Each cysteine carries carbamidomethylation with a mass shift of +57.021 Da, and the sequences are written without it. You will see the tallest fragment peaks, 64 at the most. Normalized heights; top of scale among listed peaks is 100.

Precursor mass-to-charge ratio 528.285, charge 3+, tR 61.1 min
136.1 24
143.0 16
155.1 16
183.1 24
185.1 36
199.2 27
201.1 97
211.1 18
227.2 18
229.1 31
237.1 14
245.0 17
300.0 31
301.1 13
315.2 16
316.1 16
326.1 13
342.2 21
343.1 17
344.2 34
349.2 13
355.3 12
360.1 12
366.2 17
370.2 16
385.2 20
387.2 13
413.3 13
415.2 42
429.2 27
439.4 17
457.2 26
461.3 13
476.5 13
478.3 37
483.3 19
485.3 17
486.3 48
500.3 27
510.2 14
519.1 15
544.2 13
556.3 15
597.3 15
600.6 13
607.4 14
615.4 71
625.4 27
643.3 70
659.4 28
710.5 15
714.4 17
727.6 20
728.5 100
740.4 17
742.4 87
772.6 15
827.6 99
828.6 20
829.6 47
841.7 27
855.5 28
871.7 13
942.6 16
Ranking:
#1 VHEYNVLLETLSR[Label:13C(6)15N(4)] | 99%
Formula: C64[13C]6H113N15[15N]4O22 | Calculated mass: 1581.8390 Da | Intensity explained: 32% | Bonds covered: 8 of 12 | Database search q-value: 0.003 | Species: Homo sapiens | Residues the ladder does not order: V1-E3, Y4-N5, L11-S12
Explained peaks:
185.1,y1
385.2,y3
486.3,y4
615.4,y5
728.5,y6
841.7,y7
366.2,b3
643.3,b5
855.5,b7
597.3,y5-H2O
742.4,b6 or y12++
136.1,imm. Y

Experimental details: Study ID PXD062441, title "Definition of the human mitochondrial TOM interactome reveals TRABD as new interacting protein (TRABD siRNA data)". The biological material was derived from Homo sapiens. Digested with trypsin. Spectra were acquired by HCD fragmentation; the instrument was Orbitrap Ascend. Low-resolution MS/MS; allow 0.5 m/z on fragment masses.